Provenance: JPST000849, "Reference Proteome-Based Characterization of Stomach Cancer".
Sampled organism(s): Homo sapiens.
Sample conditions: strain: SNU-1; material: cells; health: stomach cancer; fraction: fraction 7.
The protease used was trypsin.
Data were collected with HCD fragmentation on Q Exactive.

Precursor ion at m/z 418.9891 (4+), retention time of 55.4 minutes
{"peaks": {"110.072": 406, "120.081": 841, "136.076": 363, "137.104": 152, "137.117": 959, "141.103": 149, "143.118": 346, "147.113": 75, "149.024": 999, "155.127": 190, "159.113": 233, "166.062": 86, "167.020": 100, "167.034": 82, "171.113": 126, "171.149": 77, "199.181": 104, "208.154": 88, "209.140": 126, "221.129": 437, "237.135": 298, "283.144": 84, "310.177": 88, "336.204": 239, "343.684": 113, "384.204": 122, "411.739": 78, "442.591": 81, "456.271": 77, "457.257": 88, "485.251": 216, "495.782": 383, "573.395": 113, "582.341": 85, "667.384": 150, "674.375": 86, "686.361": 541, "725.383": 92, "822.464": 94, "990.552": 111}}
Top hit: TFVHVVPAK[Label:13C(6)15N(2)]PEGTFK[Label:13C(6)15N(2)]
Conf.: 70%
Peak assignments:
y1	155.13
y6	686.36
y6++	343.68
y7	822.46
y7++	411.74
y9	990.55
y9++	495.78
y12+++	442.59
b4	485.25
y1-H2O	137.12
a2	221.13
a4	457.26
internal VHV	336.20
internal FVH	384.20
H immonium	110.07
F immonium	120.08